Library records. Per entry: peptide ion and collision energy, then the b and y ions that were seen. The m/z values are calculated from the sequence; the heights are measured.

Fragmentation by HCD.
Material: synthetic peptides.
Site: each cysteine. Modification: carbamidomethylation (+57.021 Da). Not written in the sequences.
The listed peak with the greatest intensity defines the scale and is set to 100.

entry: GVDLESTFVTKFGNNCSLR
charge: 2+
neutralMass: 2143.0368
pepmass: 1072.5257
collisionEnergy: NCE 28
msms:
- [175.119, 34, "y1"]
- [272.124, 22, "b3"]
- [375.235, 6, "y3"]
- [385.208, 15, "b4"]
- [514.251, 18, "b5"]
- [649.309, 8, "y5"]
- [702.330, 7, "b7"]
- [763.352, 9, "y6"]
- [772.388, 9, "y13^2+"]
- [815.904, 50, "y14^2+"]
- [820.373, 65, "y7"]
- [849.399, 16, "b8"]
- [880.425, 23, "y15^2+"]
- [936.967, 83, "y16^2+"]
- [948.467, 18, "b9"]
- [967.441, 96, "y8"]
- [994.481, 21, "y17^2+"]
- [1049.515, 9, "b10"]
- [1095.536, 48, "y9"]
- [1196.584, 100, "y10"]
- [1295.652, 41, "y11"]
- [1324.678, 15, "b12"]
- [1442.721, 27, "y12"]
- [1630.801, 6, "y14"]

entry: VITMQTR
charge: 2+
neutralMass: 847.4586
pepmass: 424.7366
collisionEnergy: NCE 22
msms:
- [175.119, 1, "y1"]
- [213.160, 24, "b2"]
- [276.167, 2, "y2"]
- [314.207, 3, "b3"]
- [318.660, 5, "y5^2+"]
- [375.202, 3, "y6^2+"]
- [404.225, 5, "y3"]
- [535.266, 8, "y4"]
- [636.313, 100, "y5"]
- [749.397, 6, "y6"]

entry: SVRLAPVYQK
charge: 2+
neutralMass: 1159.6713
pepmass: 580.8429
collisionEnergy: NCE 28
msms:
- [147.113, 33, "y1"]
- [187.108, 3, "b2"]
- [275.171, 19, "y2"]
- [312.695, 11, "b6^2+"]
- [343.209, 4, "b3"]
- [362.229, 4, "b7^2+"]
- [438.235, 27, "y3"]
- [443.761, 14, "b8^2+"]
- [456.293, 2, "b4"]
- [507.790, 4, "b9^2+"]
- [527.330, 25, "b5"]
- [624.383, 3, "b6"]
- [634.356, 16, "y5"]
- [705.393, 3, "y6"]
- [723.451, 100, "b7"]
- [818.477, 4, "y7"]
- [886.515, 86, "b8"]
- [1014.573, 52, "b9"]

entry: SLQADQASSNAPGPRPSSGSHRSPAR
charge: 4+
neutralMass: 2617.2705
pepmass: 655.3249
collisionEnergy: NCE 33
msms:
- [172.108, 5, "y3^2+"]
- [175.119, 6, "y1"]
- [201.123, 19, "b2"]
- [329.182, 15, "b3"]
- [343.209, 1, "y3"]
- [362.204, 1, "y6^2+"]
- [400.219, 7, "b4"]
- [515.246, 3, "b5"]
- [515.938, 7, "y15^3+"]
- [539.617, 4, "y16^3+"]
- [569.789, 2, "y11^2+"]
- [577.631, 7, "y17^3+"]
- [606.642, 17, "y18^3+"]
- [635.653, 72, "y19^3+"]
- [643.305, 2, "b6"]
- [659.332, 78, "y20^3+"]
- [702.018, 58, "y21^3+"]
- [714.342, 3, "b7"]
- [740.360, 80, "y22^3+"]
- [759.364, 2, "b23^3+"]
- [764.039, 100, "y23^3+"]
- [773.403, 3, "y15^2+"]
- [801.374, 21, "b8"]
- [806.725, 28, "y24^3+"]
- [865.943, 2, "y17^2+"]
- [952.975, 4, "y19^2+"]

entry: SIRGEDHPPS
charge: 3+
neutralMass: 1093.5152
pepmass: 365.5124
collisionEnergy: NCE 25
msms:
- [106.050, 1, "y1"]
- [179.116, 4, "b3^2+"]
- [201.123, 6, "b2"]
- [203.103, 29, "y2"]
- [272.148, 2, "b5^2+"]
- [300.155, 100, "y3"]
- [329.661, 1, "b6^2+"]
- [357.224, 2, "b3"]
- [398.191, 88, "b7^2+"]
- [414.246, 1, "b4"]
- [437.214, 2, "y4"]
- [446.717, 22, "b8^2+"]
- [447.707, 81, "y8^2+"]
- [495.244, 15, "b9^2+"]
- [504.249, 49, "y9^2+"]
- [543.289, 4, "b5"]
- [552.241, 5, "y5"]
- [658.315, 32, "b6"]
- [681.284, 1, "y6"]
- [738.305, 2, "y7"]
- [795.374, 23, "b7"]

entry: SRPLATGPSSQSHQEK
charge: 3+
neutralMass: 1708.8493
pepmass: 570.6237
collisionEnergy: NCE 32
msms:
- [147.113, 9, "y1"]
- [244.140, 13, "b2"]
- [263.161, 4, "b5^2+"]
- [271.140, 4, "y4^2+"]
- [276.155, 7, "y2"]
- [313.685, 5, "b6^2+"]
- [314.656, 4, "y5^2+"]
- [342.195, 8, "b7^2+"]
- [378.685, 3, "y6^2+"]
- [390.722, 8, "b8^2+"]
- [404.214, 10, "y3"]
- [422.201, 12, "y7^2+"]
- [434.238, 4, "b9^2+"]
- [454.277, 12, "b4"]
- [465.717, 2, "y8^2+"]
- [477.754, 2, "b10^2+"]
- [514.244, 48, "y9^2+"]
- [525.314, 34, "b5"]
- [541.273, 16, "y4"]
- [541.783, 2, "b11^2+"]
- [542.755, 25, "y10^2+"]
- [585.299, 2, "b12^2+"]
- [593.278, 7, "y11^2+"]
- [626.362, 30, "b6"]
- [628.305, 34, "y5"]
- [628.797, 2, "y12^2+"]
- [653.829, 4, "b13^2+"]
- [683.383, 100, "b7"]
- [717.858, 10, "b14^2+"]
- [733.865, 10, "y14^2+"]
- [756.363, 18, "y6"]
- [782.379, 10, "b15^2+"]
- [843.396, 33, "y7"]
- [867.468, 10, "b9"]
- [930.428, 34, "y8"]
- [954.500, 8, "b10"]
- [1027.480, 15, "y9"]
- [1082.559, 4, "b11"]
- [1084.502, 10, "y10"]
- [1169.591, 5, "b12"]
- [1185.549, 2, "y11"]

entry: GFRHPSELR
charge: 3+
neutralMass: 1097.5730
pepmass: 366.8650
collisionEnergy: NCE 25
msms:
- [175.119, 4, "y1"]
- [205.097, 1, "b2"]
- [249.632, 14, "b4^2+"]
- [252.642, 1, "y4^2+"]
- [288.203, 15, "y2"]
- [298.159, 2, "b5^2+"]
- [301.169, 100, "y5^2+"]
- [341.675, 3, "b6^2+"]
- [361.198, 45, "b3"]
- [369.698, 1, "y6^2+"]
- [406.196, 3, "b7^2+"]
- [417.246, 12, "y3"]
- [447.749, 4, "y7^2+"]
- [462.738, 1, "b8^2+"]
- [498.257, 39, "b4"]
- [504.278, 40, "y4"]
- [521.283, 1, "y8^2+"]
- [601.330, 14, "y5"]
- [682.342, 1, "b6"]
- [738.389, 1, "y6"]
- [811.385, 1, "b7"]

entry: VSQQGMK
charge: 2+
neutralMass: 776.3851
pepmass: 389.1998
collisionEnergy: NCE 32
msms:
- [147.113, 21, "y1"]
- [187.108, 13, "b2"]
- [278.153, 3, "y2"]
- [335.175, 21, "y3"]
- [463.233, 18, "y4"]
- [591.292, 8, "y5"]
- [678.324, 100, "y6"]

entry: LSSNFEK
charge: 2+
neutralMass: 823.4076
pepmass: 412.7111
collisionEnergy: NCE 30
msms:
- [147.113, 62, "y1"]
- [201.123, 20, "b2"]
- [276.155, 18, "y2"]
- [423.224, 16, "y3"]
- [537.267, 7, "y4"]
- [549.267, 16, "b5"]
- [624.299, 52, "y5"]
- [711.331, 100, "y6"]